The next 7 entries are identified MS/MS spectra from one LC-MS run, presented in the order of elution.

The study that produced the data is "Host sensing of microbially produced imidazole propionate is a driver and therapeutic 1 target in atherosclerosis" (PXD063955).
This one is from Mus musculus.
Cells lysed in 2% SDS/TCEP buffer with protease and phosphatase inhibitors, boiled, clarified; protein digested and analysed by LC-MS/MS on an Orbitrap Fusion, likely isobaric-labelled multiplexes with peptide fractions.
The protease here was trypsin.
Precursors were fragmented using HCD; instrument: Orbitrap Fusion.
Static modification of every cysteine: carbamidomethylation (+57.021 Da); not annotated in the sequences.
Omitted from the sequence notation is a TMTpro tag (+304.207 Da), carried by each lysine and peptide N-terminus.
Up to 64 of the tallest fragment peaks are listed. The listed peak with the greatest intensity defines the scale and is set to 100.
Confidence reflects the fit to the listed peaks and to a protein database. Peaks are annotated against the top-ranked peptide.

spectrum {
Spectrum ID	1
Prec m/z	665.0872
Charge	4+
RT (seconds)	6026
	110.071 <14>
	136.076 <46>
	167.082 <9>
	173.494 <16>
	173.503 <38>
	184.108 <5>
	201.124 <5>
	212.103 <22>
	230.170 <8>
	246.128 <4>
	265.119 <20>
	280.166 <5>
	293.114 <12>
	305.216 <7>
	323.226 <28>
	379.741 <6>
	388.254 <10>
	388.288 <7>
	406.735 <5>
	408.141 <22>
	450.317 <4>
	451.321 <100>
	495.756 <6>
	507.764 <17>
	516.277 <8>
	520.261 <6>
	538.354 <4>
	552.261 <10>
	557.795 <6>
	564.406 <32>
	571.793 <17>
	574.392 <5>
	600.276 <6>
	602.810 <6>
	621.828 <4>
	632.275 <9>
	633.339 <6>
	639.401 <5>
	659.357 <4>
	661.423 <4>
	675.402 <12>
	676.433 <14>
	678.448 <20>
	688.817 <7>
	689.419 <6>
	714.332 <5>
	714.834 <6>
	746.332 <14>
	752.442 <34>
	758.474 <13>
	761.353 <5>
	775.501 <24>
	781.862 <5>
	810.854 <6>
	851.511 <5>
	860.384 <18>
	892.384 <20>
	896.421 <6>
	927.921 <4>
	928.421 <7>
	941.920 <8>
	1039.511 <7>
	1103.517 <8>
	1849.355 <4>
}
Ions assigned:
451.321 y1 +K
564.406 y2 +I
678.448 y3 +N
775.501 y4 +P
388.254 y4^2
761.353 b10^2
892.384 b12^2 +M(ox)D
941.920 b13^2 +V
661.423 y3-NH3
758.474 y4-NH3
379.741 y4-NH3^2
110.071 imm. H
136.076 imm. Y
305.216 cleaved tag
Proposed sequence: YEDICPSTHNM(ox)DVPNIK
Conf.: good, 90%
Close rivals: nothing close
Bonds covered: 6 of 16; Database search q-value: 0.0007; Order not shown by the fragments: Y1-N10, M11-D12

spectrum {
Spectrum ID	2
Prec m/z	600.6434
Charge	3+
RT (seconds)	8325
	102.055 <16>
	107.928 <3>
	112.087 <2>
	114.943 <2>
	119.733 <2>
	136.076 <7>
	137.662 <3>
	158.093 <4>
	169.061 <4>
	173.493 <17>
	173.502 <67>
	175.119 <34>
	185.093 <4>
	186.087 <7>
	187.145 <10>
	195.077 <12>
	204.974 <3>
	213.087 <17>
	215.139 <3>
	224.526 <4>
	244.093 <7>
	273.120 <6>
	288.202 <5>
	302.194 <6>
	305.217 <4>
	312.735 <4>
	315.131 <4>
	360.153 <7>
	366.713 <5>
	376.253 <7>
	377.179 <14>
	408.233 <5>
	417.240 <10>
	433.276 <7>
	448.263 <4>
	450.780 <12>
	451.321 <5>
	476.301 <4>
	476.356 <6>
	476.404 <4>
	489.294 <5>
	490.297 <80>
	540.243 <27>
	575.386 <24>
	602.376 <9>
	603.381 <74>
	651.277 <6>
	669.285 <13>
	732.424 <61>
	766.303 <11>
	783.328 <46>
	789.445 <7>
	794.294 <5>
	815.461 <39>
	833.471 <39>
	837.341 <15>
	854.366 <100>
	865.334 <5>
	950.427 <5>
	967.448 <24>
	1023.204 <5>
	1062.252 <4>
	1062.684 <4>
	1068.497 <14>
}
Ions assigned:
175.119 y1 +R
377.179 y3 +SD
540.243 y4 +Y
669.285 y5 +E
783.328 y6 +N
854.366 y7 +A
967.448 y8 +I
1068.497 y9 +T
376.253 b1 +A
433.276 b2 +G
490.297 b3 +G
603.381 b4 +I
732.424 b5 +E
833.471 b6 +T
158.093 y1-NH3
273.120 y2-NH3
360.153 y3-NH3
651.277 y5-H2O
766.303 y6-NH3
837.341 y7-NH3
950.427 y8-NH3
815.461 b6-H2O
575.386 a4
186.087 internal AN
187.145 internal TI-CO
215.139 internal TI
244.093 internal NE
315.131 internal ANE
102.055 imm. E
112.087 imm. R-NH3
136.076 imm. Y
305.217 cleaved tag
Proposed sequence: AGGIETIANEYSDR
Conf.: firm, 99%
Close rivals: nothing close
Bonds covered: 12 of 13; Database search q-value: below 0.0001; Order not shown by the fragments: S12-D13

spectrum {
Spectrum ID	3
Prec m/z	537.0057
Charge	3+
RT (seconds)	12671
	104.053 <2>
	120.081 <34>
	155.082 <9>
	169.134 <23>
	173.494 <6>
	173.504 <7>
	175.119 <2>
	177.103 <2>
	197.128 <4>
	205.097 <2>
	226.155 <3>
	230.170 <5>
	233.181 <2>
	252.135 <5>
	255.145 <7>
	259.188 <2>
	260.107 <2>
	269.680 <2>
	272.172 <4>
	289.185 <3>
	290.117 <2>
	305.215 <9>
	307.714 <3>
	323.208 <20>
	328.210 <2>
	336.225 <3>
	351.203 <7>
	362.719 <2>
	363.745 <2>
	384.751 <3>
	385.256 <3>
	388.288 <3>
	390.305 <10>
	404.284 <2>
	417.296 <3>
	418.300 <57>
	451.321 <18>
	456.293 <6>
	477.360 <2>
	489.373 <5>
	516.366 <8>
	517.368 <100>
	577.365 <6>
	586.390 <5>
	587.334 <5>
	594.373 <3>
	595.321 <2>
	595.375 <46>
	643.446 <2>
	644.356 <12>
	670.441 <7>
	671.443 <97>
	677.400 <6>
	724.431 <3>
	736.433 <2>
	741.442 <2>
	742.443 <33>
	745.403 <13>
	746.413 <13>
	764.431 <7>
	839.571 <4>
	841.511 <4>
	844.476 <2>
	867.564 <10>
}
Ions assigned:
451.321 y1 +K
269.680 y2^2 +S
595.375 y3 +G
742.443 y4 +F
841.511 y5 +V
418.300 b1 +L
517.368 b2 +V
671.443 b4 +PG
867.564 b6 +PV
577.365 y3-H2O
289.185 y3-H2O^2
724.431 y4-H2O
362.719 y4-H2O^2
390.305 a1
489.373 a2
643.446 a4
839.571 a6
155.082 internal PG
169.134 internal VP-CO
177.103 internal FG-CO
197.128 internal VP
205.097 internal FG
252.135 internal PGP
351.203 internal VPGP
120.081 imm. F
305.215 cleaved tag
Proposed sequence: LVPGPVFGSK
Conf.: firm, 99%
Close rivals: nothing close
Bonds covered: 8 of 9; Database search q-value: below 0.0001; Order not shown by the fragments: P3-G4

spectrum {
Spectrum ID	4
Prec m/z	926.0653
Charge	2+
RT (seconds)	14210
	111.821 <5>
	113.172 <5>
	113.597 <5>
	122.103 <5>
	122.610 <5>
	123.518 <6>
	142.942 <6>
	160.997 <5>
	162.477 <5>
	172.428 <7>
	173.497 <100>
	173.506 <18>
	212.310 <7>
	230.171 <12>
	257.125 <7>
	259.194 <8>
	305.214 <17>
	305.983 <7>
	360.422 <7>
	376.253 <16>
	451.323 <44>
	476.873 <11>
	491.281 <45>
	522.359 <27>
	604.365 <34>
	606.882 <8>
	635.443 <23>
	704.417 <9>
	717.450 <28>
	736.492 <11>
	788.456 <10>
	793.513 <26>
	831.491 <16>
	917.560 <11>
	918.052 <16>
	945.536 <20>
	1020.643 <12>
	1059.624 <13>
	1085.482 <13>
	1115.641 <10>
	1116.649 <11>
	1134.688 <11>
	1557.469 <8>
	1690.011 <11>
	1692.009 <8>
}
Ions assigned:
451.323 y1 +K
522.359 y2 +A
635.443 y3 +I
736.492 y4 +T
793.513 y5 +G
1020.643 y7 +NL
1134.688 y8 +N
376.253 b1 +A
491.281 b2 +D
604.365 b3 +L
717.450 b4 +I
831.491 b5 +N
945.536 b6 +N
1115.641 b8 +LG
917.560 p-NH3^2
305.214 cleaved tag
1116.649 b8 iso1
Proposed sequence: ADLINNLGTIAK
Conf.: firm, 99%
Close rivals: nothing close
Bonds covered: 11 of 11; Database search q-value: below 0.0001; Order not shown by the fragments: none

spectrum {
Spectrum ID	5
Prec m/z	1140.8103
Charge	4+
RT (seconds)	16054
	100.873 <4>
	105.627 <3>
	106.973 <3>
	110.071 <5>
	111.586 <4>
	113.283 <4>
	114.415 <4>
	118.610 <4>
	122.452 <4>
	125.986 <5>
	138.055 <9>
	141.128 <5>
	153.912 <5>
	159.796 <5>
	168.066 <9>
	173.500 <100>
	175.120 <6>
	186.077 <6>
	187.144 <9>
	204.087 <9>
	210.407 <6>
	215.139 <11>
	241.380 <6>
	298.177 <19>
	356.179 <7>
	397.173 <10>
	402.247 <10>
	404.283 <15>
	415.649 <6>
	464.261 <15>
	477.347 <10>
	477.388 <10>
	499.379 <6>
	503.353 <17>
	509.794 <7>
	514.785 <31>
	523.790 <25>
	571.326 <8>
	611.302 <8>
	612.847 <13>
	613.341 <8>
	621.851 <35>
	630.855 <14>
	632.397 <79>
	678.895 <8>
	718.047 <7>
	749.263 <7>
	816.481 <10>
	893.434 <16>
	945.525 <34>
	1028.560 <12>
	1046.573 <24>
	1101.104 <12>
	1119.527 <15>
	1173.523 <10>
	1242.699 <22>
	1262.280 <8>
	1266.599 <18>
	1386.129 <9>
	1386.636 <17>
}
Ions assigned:
175.120 y1 +R
402.247 y3 +VQ
893.434 y8
1119.527 y10 +PE
1266.599 y11 +F
1386.129 y25^2
404.283 b1 +V
503.353 b2 +V
632.397 b3 +E
816.481 b5 +PS
945.525 b6 +E
1046.573 b7 +T
1028.560 b7-H2O
1242.699 b9-H2O
110.071 imm. H
1386.636 y25^2 iso1
Proposed sequence: VVEPSETLTIVSETPTEVHPEPSPSTMDFPESSTTDVQR
Conf.: good, 90%
Close rivals: nothing close
Bonds covered: 12 of 38; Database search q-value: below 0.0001; Order not shown by the fragments: P4-S5, L8-T14, P15-D28, P30-E31, S32-D36, V37-Q38

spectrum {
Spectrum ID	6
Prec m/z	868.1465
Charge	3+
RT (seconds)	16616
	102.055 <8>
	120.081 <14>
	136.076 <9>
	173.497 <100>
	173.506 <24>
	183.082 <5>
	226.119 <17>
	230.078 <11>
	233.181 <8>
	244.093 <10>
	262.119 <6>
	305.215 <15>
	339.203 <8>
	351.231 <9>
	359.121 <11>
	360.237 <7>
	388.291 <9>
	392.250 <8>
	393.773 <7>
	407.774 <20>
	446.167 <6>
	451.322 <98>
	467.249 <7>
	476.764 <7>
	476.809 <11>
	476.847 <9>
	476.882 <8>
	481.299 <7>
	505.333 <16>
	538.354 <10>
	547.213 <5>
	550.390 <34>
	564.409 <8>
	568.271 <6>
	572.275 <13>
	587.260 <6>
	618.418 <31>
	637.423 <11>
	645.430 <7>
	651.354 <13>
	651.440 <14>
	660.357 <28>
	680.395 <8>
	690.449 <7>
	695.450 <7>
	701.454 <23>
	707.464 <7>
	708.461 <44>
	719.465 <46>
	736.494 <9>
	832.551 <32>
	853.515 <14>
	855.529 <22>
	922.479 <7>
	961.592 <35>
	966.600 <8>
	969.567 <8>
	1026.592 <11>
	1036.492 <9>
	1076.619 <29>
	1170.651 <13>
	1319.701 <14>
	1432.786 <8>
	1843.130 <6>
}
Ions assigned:
451.322 y1 +K
550.390 y2 +V
651.440 y3 +T
708.461 y4 +G
855.529 y5 +F
969.567 y6 +N
1026.592 y7 +G
1170.651 y9 +GS
392.250 b1 +S
505.333 b2 +L
618.418 b3 +L
719.465 b4 +T
832.551 b5 +L
961.592 b6 +E
1076.619 b7 +D
1319.701 b9 +NE
1432.786 b10 +L
690.449 y4-H2O
701.454 b4-H2O
230.078 internal DN
244.093 internal NE
262.119 internal NF
359.121 internal EDN
102.055 imm. E
120.081 imm. F
305.215 cleaved tag
Proposed sequence: SLLTLEDNELGSGNFGTVK
Conf.: firm, 99%
Close rivals: nothing close
Bonds covered: 16 of 18; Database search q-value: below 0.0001; Order not shown by the fragments: N8-E9, G11-S12

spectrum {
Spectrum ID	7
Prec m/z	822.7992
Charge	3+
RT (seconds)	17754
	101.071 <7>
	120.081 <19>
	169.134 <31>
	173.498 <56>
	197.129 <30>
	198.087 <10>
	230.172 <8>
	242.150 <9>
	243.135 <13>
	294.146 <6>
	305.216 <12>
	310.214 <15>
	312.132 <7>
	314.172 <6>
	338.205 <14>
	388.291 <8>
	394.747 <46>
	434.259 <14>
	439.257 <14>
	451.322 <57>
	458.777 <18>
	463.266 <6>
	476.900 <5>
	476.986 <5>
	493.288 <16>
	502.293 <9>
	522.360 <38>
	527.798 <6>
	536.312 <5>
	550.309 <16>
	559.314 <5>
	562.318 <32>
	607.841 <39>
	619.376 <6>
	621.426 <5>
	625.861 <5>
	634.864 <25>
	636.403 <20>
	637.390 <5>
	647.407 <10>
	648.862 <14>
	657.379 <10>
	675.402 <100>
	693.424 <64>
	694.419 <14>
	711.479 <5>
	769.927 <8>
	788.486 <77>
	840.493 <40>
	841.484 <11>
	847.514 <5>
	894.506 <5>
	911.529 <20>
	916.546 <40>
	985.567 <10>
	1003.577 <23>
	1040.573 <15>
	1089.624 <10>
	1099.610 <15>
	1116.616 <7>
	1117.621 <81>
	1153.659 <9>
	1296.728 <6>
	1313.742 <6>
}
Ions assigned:
451.322 y1 +K
522.360 y2 +A
636.403 y3 +N
693.424 y4 +G
840.493 y5 +F
911.529 y6 +A
1040.573 y7 +E
1153.659 y8 +L
434.259 b1 +E
562.318 b2 +Q
675.402 b3 +L
788.486 b4 +L
916.546 b5 +Q
1003.577 b6 +S
1117.621 b7 +N
1313.742 b9 +PV
619.376 y3-NH3
894.506 y6-NH3
985.567 b6-H2O
1099.610 b7-H2O
1296.728 b9-NH3
647.407 a3
1089.624 a7
169.134 internal PV-CO
197.129 internal PV
242.150 internal QL
243.135 internal LE
310.214 internal PVL
314.172 internal LEA
439.257 internal PVLE
101.071 imm. Q
120.081 imm. F
305.216 cleaved tag
Proposed sequence: EQLLQSNPVLEAFGNAK
Conf.: firm, 99%
Close rivals: nothing close
Bonds covered: 15 of 16; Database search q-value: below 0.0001; Order not shown by the fragments: P8-V9